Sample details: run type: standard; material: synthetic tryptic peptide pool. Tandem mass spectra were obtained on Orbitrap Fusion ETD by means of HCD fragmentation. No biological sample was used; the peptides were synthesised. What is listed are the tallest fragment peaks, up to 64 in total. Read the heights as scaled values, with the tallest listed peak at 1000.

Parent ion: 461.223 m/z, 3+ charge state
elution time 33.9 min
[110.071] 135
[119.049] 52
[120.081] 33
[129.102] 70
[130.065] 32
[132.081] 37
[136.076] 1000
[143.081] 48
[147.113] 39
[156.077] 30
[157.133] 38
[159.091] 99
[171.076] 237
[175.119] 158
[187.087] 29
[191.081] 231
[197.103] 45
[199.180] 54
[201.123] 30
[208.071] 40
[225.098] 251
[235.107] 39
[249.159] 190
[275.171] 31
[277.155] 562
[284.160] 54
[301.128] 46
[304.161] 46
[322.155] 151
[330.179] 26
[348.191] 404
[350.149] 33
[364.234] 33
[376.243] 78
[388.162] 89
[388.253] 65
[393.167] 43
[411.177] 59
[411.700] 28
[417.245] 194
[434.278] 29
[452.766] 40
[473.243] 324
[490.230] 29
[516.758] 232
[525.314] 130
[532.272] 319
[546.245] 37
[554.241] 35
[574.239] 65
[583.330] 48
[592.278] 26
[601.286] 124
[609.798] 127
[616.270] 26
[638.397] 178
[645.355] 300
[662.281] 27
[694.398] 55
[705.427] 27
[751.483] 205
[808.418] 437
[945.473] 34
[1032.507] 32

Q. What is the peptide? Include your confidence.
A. YWSHYIDIER (0.99)

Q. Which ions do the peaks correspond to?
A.
ion	m/z
H immonium	110.071
Y immonium	136.076
W immonium	159.091
y1	175.119
int SH-28	197.103
int SH	225.098
int YI-28	249.159
int YI	277.155
int HY	301.128
y2	304.161
a2	322.155
b2	350.149
int SHY	388.162
int WSH-18	393.167
int WSH	411.177
y3	417.245
y7^2	473.243
y8^2	516.758
y4	532.272
a4	546.245
b4	574.239
y9-17^2	601.286
y9^2	609.798
y5	645.355
y6	808.418
y7	945.473
y8	1032.507

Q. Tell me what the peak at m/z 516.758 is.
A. Assignment for m/z 516.758: y8^2, i.e. the last 8 residues (SHYIDIER), charge 2+.

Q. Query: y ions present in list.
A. y1, y2, y3, y4, y5, y6, y7, y8 and y9.